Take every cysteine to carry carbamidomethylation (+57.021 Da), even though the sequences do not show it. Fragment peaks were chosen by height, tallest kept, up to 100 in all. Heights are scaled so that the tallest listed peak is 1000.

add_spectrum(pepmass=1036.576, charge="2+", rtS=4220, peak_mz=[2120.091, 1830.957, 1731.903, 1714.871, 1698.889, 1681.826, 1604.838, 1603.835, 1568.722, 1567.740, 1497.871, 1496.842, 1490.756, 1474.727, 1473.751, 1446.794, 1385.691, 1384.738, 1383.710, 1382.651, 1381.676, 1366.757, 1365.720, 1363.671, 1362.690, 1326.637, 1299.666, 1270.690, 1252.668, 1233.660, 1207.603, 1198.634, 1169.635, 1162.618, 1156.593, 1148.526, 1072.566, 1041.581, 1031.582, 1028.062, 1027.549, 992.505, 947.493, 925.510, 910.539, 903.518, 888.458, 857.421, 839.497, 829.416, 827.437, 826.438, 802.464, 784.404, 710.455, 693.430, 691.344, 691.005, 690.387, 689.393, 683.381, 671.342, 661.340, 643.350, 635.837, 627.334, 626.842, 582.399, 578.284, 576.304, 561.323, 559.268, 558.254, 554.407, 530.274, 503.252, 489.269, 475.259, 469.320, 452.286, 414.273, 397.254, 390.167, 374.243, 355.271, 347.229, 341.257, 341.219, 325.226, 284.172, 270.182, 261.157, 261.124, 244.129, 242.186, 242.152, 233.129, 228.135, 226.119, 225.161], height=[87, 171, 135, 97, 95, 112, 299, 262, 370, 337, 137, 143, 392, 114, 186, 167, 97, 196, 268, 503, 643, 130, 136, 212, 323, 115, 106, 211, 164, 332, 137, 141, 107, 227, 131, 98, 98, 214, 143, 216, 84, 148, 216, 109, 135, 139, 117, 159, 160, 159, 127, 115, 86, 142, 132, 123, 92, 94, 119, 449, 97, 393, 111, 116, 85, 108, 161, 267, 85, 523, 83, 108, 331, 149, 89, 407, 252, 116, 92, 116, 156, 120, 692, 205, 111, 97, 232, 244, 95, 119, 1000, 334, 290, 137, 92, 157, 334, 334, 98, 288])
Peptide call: KIVQLQEAMQTILSDLNK
Probability correct: 99%
Lower-ranked matches: none
Formula: C90H158N24O29S | Explained intensity: 46% | Protein: Inter-alpha-trypsin inhibitor heavy chain H4-like isoform X1 (LOC113522488, A0A6J3CFW0) | Location: 353-370 | Organism: Galleria mellonella | Observed mass: 2071.137 Da
Fragment ions: 225.161 b2-NH3, 228.135 internal VQ, 242.152 internal QL, 242.186 b2, 244.129 y2-NH3, 261.157 y2, 341.219 internal IVQ, 341.257 b3, 374.243 y3, 452.286 b4-NH3, 469.320 b4, 489.269 y4, 554.407 a5, 559.268 y5-NH3, 576.304 y5, 582.399 b5, 626.842 b11-H2O 2+, 627.334 b11-NH3 2+, 635.837 b11 2+, 683.381 b12-H2O 2+, 689.393 y6, 693.430 b6-NH3, 710.455 b6, 802.464 y7, 839.497 b7, 903.518 y8, 910.539 b8, 1027.549 prec-H2O 2+, 1028.062 prec-NH3 2+, 1031.582 y9, 1041.581 b9, 1162.618 y10, 1169.635 b10, 1233.660 y11, 1252.668 b11-H2O, 1270.690 b11, 1362.690 y12, 1366.757 b12-NH3, 1473.751 y13-NH3, 1490.756 y13, 1496.842 b13, 1603.835 y14, 1604.838 y14 isotope, 1698.889 b15, 1714.871 y15-NH3, 1731.903 y15, 1830.957 y16

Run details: In terms of species, the sample is from Galleria mellonella. The study asks whether wax worm (Galleria mellonella larva) saliva and its enzymes oxidize and depolymerize polyethylene. Saliva proteins were profiled by shotgun proteomics, and fractions from size exclusion and ion exchange chromatography were analysed to narrow down candidate oxidases. Conditions of this sample: material: saliva; time: larva; medium: beeswax. Enzyme: trypsin. MS instrument: Q Exactive HF.